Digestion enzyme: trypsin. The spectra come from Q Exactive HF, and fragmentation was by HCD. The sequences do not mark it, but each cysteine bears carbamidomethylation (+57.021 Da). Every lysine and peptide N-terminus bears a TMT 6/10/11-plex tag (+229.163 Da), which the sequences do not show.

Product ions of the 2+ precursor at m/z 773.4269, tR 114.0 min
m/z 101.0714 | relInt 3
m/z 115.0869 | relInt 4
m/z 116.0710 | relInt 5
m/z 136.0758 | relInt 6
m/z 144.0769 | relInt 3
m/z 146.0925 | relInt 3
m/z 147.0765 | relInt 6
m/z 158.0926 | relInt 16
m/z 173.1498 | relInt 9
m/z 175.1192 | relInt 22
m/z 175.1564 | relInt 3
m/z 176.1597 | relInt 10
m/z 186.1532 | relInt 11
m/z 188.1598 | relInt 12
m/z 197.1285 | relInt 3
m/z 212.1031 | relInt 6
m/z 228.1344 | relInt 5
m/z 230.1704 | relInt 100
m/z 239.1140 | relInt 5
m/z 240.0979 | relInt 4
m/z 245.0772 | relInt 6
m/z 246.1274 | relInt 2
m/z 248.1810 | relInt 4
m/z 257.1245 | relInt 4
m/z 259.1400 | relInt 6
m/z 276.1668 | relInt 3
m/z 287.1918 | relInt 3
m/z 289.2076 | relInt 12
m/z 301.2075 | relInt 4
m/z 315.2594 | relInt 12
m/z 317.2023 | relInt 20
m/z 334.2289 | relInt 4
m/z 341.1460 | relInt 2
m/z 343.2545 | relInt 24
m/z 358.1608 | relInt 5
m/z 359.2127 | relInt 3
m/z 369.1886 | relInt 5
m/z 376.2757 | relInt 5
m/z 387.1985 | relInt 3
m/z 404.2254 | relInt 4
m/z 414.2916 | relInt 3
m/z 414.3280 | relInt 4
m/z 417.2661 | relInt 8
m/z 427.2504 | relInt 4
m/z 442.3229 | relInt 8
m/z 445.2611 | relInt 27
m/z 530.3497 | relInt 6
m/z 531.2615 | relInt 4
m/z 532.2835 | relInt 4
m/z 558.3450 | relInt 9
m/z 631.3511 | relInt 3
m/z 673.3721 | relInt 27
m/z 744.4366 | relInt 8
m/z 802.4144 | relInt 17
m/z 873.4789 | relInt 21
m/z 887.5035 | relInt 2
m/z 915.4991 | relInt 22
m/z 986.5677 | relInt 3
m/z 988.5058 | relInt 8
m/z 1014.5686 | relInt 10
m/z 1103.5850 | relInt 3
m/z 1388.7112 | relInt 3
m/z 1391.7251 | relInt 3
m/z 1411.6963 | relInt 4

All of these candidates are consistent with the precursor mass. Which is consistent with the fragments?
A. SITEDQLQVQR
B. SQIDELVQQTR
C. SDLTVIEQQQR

Choice B (SQIDELVQQTR).

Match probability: 99%
Fragment assignments: 101.0714: imm(Q), 158.0926: y1-NH3, 175.1192: y1, 228.1344: internal-VQ, 230.1704: whole tag, 245.0772: internal-DE, 257.1245: internal-QQ, 259.1400: y2-NH3, 276.1668: y2, 289.2076: a1, 317.2023: b1, 358.1608: internal-IDE, 387.1985: y3-NH3, 404.2254: y3, 417.2661: a2, 427.2504: b2-H2O, 445.2611: b2, 530.3497: a3, 532.2835: y4, 558.3450: b3, 631.3511: y5, 673.3721: b4, 744.4366: y6, 802.4144: b5, 873.4789: y7, 887.5035: a6, 915.4991: b6, 986.5677: a7, 988.5058: y8, 1014.5686: b7